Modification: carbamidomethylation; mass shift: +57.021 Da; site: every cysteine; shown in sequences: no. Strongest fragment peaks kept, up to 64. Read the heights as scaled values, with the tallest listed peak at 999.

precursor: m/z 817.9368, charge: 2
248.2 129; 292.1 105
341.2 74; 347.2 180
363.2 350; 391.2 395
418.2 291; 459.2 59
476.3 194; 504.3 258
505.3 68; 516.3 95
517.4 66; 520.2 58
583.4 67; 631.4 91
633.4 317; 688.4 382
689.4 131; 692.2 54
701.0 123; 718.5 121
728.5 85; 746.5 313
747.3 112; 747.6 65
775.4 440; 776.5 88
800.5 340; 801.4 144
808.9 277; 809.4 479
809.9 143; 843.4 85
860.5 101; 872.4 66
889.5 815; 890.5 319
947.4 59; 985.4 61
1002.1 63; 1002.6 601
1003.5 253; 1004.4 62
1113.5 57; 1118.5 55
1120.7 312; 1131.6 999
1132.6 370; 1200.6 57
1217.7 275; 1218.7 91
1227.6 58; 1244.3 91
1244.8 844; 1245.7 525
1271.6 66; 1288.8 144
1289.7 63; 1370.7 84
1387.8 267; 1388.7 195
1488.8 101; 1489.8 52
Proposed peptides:
1. YAGVIELNSGNVAVTK (prob. 0.99)
Formula: C72H119N19O24; Bond coverage: 14 of 15; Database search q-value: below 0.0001; Source protein: Calmodulin (AB1Y20_001329, A0AB34KD48)
Peak annotations:
ion	m/z
y2	248.2
b3	292.1
y3	347.2
a4	363.2
b4	391.2
y4	418.2
a5	476.3
b5	504.3
b5 M+1	505.3
y5	517.4
y6	631.4
b6	633.4
y7	688.4
y7 M+1	689.4
y14(2+)	701.0
a7	718.5
b7-H2O	728.5
b7	746.5
y8	775.4
y8 M+1	776.5
prec-H2O(2+)	809.4
b8-NH3	843.4
b8	860.5
y9-NH3	872.4
y9	889.5
y9 M+1	890.5
b9	947.4
y10	1002.6
y10 M+1	1003.5
y11-H2O	1113.5
b11	1118.5
y11	1131.6
y11 M+1	1132.6
b12-NH3	1200.6
b12	1217.7
b12 M+1	1218.7
y12-NH3	1227.6
y12	1244.8
y12 M+1	1245.7
b13-NH3	1271.6
b13	1288.8
b13 M+1	1289.7
b14-NH3	1370.7
b14	1387.8
b14 M+1	1388.7
b15	1488.8
b15 M+1	1489.8

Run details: The specimen is from Prymnesium parvum. Experimental condition: strain: 12B1; material: lyophilized cell pellet; extract: tryptic peptides (urea/SDS lysate). The protease used was trypsin. The instrument in this experiment was Orbitrap Fusion; ions were fragmented by CID. The fragment scans are low resolution (about ±0.5 m/z).